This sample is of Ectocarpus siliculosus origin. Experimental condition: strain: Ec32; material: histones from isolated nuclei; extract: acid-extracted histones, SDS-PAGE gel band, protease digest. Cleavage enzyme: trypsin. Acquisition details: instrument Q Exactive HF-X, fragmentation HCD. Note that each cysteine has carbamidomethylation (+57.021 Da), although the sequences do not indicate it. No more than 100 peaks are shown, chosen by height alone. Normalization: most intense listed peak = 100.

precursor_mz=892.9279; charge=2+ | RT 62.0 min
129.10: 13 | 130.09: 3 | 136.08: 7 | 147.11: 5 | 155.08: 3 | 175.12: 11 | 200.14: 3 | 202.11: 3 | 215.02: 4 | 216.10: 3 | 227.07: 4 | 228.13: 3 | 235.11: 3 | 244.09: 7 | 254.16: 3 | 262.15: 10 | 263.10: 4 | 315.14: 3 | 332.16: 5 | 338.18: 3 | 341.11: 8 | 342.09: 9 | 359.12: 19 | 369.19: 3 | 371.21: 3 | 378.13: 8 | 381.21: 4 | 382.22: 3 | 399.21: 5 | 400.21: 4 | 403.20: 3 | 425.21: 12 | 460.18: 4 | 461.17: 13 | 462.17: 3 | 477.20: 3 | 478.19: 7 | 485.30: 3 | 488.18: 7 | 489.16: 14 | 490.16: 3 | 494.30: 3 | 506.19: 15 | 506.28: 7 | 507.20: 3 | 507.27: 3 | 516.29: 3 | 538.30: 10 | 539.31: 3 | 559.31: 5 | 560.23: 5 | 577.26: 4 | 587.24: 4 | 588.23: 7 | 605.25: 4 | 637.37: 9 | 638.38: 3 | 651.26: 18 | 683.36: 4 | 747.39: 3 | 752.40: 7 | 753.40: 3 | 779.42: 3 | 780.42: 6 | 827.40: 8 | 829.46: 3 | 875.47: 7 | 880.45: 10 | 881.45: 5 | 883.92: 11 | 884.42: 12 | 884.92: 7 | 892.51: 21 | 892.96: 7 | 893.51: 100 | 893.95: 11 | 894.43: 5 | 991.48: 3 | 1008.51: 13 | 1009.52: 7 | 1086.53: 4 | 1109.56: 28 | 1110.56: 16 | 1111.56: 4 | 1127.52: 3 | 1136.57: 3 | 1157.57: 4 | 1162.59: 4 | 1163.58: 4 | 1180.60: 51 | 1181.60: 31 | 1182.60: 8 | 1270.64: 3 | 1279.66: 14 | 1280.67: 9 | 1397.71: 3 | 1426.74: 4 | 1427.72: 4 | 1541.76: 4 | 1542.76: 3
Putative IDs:
1. QDDFVATQQDVLYSR (confidence 0.99)
PTMs: none; Elemental formula: C77H117N21O28; Monoisotopic mass: 1783.8377 Da; Error: +2.0 ppm; Bond coverage: 13 of 14; Protein: GPA1, alpha subunit of a heterotrimeric G protein (GPA1, D7FP05); Position in protein: 162-176; Organism: Ectocarpus siliculosus; Residues whose order the peaks leave open: Q1-D2
Assignments: y1 at 175.12, y2 at 262.15, y3 at 425.21, y4 at 538.30, y5 at 637.37, y6 at 752.40, y7 at 880.45, y8 at 1008.51, y9 at 1109.56, y10 at 1180.60, y11 at 1279.66, y12 at 1426.74, y13 at 1541.76, b2 at 244.09, b3 at 359.12, b4 at 506.19, b5 at 605.25, y8-NH3 at 991.48, y10-H2O at 1162.59, b2-NH3 at 227.07, b3-H2O at 341.11, b3-NH3 at 342.09, b4-H2O at 488.18, b4-NH3 at 489.16, b5-NH3 at 588.23, a2 at 216.10, a4 at 478.19, a5 at 577.26, prec-H2O++ at 883.92, internal-DF-CO at 235.11, internal-DF at 263.10, internal-DDF at 378.13, internal-DDFV at 477.20, imm Y at 136.08, b4-NH3 M+1 at 490.16, y4 M+1 at 539.31, y5 M+1 at 638.38, y6 M+1 at 753.40, y7 M+1 at 881.45, prec-H2O++ M+1 at 884.42, prec-H2O++ M+2 at 884.92, y8 M+1 at 1009.52, y9 M+1 at 1110.56, y9 M+2 at 1111.56, y10 M+1 at 1181.60, y10 M+2 at 1182.60, y11 M+1 at 1280.67, y13 M+1 at 1542.76